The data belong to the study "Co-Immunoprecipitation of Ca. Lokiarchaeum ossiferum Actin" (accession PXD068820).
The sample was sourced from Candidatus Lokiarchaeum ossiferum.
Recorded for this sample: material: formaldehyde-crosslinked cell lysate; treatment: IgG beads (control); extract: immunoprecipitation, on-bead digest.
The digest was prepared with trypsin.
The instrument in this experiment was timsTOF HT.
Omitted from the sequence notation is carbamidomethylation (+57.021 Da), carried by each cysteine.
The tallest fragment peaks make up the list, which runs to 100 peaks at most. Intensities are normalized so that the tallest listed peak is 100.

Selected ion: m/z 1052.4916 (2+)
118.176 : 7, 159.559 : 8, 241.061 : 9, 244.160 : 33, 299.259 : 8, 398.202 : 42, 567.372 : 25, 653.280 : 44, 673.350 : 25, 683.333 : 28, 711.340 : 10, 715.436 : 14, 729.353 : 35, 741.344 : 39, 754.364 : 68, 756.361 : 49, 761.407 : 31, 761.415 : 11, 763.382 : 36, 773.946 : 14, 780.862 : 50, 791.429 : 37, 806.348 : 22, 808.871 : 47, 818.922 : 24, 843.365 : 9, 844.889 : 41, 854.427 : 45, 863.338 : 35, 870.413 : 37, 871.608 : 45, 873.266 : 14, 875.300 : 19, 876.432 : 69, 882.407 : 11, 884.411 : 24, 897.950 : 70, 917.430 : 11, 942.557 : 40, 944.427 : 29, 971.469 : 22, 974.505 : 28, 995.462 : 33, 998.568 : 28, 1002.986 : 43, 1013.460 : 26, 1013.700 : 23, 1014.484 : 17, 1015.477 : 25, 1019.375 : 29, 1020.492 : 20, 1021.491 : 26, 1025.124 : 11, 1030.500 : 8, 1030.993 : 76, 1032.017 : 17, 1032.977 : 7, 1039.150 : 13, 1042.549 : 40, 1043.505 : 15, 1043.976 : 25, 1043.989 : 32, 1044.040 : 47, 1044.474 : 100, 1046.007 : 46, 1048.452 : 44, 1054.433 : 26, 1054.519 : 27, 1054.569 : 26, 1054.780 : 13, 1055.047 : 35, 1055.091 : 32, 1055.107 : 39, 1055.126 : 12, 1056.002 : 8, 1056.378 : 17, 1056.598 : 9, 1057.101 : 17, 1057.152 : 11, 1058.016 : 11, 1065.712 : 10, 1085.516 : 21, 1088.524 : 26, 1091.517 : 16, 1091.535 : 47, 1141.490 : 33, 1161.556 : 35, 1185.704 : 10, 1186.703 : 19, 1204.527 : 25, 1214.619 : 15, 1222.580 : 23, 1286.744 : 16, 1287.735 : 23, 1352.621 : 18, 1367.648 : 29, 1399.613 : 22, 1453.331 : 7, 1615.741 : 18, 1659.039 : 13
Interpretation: (+43.01)-GLQFGHAGAMAGSDLETAEAK
Certainty: 0.25
Peaks accounted for:
- y7, 761.407
- y8, 876.432
- y10, 1020.492
- y11, 1091.517
- y12, 1222.580
- y15^2, 711.340
- y17, 1615.741
- b6, 683.333
- b7, 754.364
- b9, 882.407
- b10, 1013.460
- b10-H2O, 995.462
- a9, 854.427
- precursor-H2O^2, 1043.505
- precursor-NH3^2, 1043.976